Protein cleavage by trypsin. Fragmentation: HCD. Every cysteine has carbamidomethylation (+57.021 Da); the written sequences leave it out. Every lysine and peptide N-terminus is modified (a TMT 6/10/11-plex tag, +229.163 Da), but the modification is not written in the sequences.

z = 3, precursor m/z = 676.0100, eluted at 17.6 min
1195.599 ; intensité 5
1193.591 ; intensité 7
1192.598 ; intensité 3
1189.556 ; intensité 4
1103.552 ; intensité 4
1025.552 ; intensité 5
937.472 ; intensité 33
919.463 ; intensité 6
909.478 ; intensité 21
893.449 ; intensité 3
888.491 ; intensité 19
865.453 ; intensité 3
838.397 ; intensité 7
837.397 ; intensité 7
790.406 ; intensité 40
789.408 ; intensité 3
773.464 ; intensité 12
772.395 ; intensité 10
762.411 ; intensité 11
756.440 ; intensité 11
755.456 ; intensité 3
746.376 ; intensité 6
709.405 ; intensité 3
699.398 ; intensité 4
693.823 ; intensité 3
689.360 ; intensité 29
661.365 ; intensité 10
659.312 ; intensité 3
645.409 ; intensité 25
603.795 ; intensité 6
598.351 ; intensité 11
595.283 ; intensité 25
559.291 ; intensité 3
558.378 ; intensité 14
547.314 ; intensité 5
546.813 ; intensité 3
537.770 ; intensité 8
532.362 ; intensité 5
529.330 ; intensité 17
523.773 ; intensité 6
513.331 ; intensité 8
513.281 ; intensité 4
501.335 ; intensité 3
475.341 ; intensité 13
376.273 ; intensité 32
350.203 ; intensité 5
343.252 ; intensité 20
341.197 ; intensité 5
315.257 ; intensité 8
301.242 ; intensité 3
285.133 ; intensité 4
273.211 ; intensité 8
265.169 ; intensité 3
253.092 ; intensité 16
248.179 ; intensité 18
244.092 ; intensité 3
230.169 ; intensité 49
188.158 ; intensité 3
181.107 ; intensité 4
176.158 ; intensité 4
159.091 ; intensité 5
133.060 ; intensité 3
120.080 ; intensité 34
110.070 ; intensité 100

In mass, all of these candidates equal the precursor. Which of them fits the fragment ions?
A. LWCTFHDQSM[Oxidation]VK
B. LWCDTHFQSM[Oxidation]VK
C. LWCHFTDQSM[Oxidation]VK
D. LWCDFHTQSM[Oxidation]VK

Answer: A

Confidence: firm, 99%
Labelled peaks: 110.070 H immonium; 120.080 F immonium; 159.091 W immonium; 230.169 whole tag; 244.092 int DQ; 253.092 int HD; 285.133 int FH; 315.257 a1; 343.252 b1; 376.273 y1; 475.341 y2; 501.335 a2; 529.330 b2; 537.770 b6++; 558.378 y3-CH4SO; 595.283 b7++; 645.409 y4-CH4SO; 659.312 b8++; 661.365 a3; 689.360 b3; 693.823 b9-H2O++; 709.405 y4; 762.411 a4; 772.395 b4-H2O; 773.464 y5-CH4SO; 790.406 b4; 888.491 y6-CH4SO; 909.478 a5; 919.463 b5-H2O; 937.472 b5; 1025.552 y7-CH4SO; 1189.556 b7